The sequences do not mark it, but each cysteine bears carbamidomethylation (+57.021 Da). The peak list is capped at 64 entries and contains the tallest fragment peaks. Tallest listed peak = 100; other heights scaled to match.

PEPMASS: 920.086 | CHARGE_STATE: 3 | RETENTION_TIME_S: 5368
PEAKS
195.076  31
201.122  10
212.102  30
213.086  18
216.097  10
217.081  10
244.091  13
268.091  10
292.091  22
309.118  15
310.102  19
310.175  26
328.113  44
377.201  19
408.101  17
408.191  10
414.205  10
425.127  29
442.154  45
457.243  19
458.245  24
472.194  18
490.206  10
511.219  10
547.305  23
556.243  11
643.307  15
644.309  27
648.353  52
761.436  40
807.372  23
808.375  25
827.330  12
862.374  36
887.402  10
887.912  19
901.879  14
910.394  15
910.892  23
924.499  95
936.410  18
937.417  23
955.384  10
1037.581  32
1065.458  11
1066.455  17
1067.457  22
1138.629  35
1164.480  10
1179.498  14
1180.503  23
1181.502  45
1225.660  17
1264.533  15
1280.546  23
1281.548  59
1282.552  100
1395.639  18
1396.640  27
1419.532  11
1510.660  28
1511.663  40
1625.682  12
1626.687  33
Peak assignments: 377.201 -> y3 | 547.305 -> y5 | 648.353 -> y6 | 761.436 -> y7 | 924.499 -> y8 | 1037.581 -> y9 | 1138.629 -> y10 | 1225.660 -> y11 | 490.206 -> b4 | 1419.532 -> b12 | 213.086 -> b2-CH4SO | 472.194 -> b4-H2O | 827.330 -> b7-H2O | 955.384 -> b8-H2O
Matches: {"EM[+15.9949]GRPEEQDDSENSTIYITGLTEK": "highly likely, 90%"}
Calculated mass: 2757.2287 Da
Bonds covered: 10 of 23
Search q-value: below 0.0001
Protein: EWS RNA-binding protein 1b (ewsr1b, A0A671V4D0)
Residues: 308-331
Protein's organism: Sparus aurata
Observed mass: 2757.236 Da

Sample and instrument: The analysed material came from Sparus aurata. Sample conditions: material: skin mucus; treatment: hypoxia. Enzymatic digestion was performed using trypsin. The experiment used Q Exactive as its mass spectrometer.